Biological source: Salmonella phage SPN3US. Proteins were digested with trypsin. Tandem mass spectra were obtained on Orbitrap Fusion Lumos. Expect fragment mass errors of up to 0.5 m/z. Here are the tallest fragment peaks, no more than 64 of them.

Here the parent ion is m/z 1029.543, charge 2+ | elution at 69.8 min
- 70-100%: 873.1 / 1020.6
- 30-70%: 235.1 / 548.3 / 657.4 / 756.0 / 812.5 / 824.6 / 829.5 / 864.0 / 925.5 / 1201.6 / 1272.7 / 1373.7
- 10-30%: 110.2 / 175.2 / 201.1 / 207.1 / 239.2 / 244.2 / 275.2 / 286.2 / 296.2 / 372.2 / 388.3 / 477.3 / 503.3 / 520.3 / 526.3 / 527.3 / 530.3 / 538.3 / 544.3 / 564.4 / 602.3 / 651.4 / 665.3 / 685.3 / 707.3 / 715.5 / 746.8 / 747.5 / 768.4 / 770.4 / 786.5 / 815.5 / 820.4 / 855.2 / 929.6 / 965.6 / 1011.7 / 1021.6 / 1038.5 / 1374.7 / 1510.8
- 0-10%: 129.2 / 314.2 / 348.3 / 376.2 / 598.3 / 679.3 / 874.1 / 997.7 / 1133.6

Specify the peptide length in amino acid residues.
Residues: 19.

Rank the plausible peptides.
1. LSLPHHTAYIIFTSGSTGR - 99%

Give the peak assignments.
110.2 imm. H
175.2 y1
201.1 b2
286.2 a3
296.2 b3-H2O
314.2 b3
477.3 y5
520.3 a5 or y10^2+
530.3 b5-H2O
548.3 b5
564.4 y6
657.4 a6
665.3 y7
685.3 b6
756.0 y14^2+
768.4 b7-H2O
786.5 b7
812.5 y8
815.5 y15-H2O^2+
824.6 y15^2+
829.5 a8
873.1 y16^2+
925.5 y9
929.6 y17^2+
1038.5 y10
1133.6 b10
1201.6 y11
1272.7 y12
1373.7 y13
1374.7 y13 iso1
1510.8 y14

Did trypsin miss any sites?
None.

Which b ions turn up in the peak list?
b2, b3, b5, b6, b7 and b10.